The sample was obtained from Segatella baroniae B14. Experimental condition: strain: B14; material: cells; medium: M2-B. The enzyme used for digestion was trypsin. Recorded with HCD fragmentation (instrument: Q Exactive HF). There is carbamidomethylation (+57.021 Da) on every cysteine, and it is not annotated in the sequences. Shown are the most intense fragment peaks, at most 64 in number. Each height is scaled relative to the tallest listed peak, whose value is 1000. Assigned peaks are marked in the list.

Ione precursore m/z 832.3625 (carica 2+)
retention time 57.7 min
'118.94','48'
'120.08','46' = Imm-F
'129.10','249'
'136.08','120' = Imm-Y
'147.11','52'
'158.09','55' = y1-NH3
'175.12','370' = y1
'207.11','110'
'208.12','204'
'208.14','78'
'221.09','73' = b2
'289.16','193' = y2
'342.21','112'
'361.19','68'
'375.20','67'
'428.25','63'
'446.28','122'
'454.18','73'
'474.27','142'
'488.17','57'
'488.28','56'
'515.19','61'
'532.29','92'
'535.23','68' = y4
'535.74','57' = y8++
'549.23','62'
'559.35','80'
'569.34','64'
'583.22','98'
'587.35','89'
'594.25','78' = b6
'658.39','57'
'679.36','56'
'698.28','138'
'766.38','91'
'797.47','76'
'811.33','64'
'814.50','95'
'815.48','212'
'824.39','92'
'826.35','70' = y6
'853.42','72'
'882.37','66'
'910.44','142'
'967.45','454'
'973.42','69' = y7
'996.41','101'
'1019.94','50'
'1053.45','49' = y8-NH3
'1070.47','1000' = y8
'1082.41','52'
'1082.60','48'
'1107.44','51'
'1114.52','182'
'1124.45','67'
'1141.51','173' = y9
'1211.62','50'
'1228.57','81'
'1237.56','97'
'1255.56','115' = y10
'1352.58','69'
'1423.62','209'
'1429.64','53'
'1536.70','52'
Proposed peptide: YGSTNAPFQYMDNR - confident, 99%
Modified residues: none | Chemical formula: C72H102N20O24S | Monoisotopic mass: 1662.7097 Da | Precursor error: +0.5 ppm | Intensity explained: 34% | Bond coverage: 9 of 13 | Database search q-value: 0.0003 | Measured neutral mass: 1662.710 Da